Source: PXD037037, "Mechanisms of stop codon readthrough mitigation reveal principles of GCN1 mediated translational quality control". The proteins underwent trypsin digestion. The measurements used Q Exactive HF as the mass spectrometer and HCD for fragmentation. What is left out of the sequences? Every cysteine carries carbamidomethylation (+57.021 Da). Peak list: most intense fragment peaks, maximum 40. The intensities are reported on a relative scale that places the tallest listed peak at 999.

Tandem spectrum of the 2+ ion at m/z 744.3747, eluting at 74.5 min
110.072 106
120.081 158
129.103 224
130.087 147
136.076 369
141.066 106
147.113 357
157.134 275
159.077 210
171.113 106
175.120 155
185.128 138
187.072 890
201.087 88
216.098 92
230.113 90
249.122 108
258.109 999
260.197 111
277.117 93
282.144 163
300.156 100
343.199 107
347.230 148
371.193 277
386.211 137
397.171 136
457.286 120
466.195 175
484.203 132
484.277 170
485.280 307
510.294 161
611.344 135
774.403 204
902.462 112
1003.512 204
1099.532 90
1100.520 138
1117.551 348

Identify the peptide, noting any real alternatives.
- GEAINTQYTYTVK	secure

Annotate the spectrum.
b_3: 258.11
b_2: 187.07
immonium Y: 136.08
y_1: 147.11
y_9: 1117.55
b_4: 371.19
int. AI-CO: 157.13
y_1-H2O: 129.10
a_2: 159.08
y_6: 774.40
y_8: 1003.51
y_4: 510.29
y_3: 347.23
y_1-NH3: 130.09
int. AI: 185.13
y_9-NH3: 1100.52
y_5: 611.34
y_7: 902.46
a_4: 343.20
int. NT: 216.10
a_3: 230.11
int. EA: 201.09

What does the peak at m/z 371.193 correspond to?
What appears at m/z 371.193 is b_4, namely the first 4 residues (GEAI), charge 1+.

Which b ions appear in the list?
b2, b3 and b4.